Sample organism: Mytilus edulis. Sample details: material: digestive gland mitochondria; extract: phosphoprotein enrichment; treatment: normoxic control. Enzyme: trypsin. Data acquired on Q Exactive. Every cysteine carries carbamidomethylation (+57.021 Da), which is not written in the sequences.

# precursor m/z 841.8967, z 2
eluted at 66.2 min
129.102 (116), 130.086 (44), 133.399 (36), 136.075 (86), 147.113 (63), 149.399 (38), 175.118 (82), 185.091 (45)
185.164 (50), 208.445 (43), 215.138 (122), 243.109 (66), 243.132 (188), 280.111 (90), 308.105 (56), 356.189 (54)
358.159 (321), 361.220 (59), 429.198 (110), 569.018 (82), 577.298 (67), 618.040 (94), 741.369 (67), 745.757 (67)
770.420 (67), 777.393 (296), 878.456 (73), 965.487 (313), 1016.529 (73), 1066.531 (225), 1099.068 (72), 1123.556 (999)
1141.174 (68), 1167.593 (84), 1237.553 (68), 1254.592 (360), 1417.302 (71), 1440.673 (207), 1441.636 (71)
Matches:
- LEDAMGTSTTVSEVSR, 0.99
Modified residues: none | Explained intensity: 63% | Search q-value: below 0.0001 | Protein: Paramyosin (MEDL_24660, A0A8S3RM96) | Observed mass: 1681.779 Da | Order taken from the database: L1-E2, T9-V11, S12-E13, V14-S15
Peaks accounted for:
| m/z | ion |
|---|---|
| 175.118 | y1 |
| 215.138 | a2 |
| 243.132 | b2 |
| 358.159 | b3 |
| 361.220 | y3 |
| 429.198 | b4 |
| 577.298 | y5 |
| 878.456 | y8 |
| 965.487 | y9 |
| 1066.531 | y10 |
| 1123.556 | y11 |
| 1237.553 | y12-NH3 |
| 1254.592 | y12 |
| 1440.673 | y14 |